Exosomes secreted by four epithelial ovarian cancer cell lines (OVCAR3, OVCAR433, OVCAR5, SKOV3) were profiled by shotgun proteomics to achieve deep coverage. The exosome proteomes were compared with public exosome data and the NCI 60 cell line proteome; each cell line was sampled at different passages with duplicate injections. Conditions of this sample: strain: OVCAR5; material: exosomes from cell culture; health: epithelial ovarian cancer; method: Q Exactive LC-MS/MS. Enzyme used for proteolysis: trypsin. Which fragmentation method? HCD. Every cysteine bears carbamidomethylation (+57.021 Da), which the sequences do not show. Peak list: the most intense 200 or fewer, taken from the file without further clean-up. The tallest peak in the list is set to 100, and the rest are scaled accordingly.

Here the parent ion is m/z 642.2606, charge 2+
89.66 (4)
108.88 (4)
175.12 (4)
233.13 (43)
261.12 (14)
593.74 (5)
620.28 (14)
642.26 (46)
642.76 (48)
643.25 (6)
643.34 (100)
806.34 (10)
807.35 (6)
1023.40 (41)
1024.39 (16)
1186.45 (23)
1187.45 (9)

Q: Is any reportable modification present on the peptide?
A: Negative.

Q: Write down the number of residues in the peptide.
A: The peptide has 10 residues.

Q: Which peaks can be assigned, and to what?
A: 175.12 -> y1, 620.28 -> y4, 806.34 -> y6, 1023.40 -> y8, 1186.45 -> y9, 593.74 -> y9++, 261.12 -> b2, 233.13 -> a2, 642.26 -> prec++, 642.76 -> prec++ iso1, 807.35 -> y6 iso1, 1187.45 -> y9 iso1

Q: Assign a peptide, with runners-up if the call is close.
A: PYGCGECERR 0.90

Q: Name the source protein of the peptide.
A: Zinc finger protein 467 (ZNF467, Q7Z7K2), residues 159 to 168.

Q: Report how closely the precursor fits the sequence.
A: m/z (calc) = 642.2664; error = -9.1 ppm.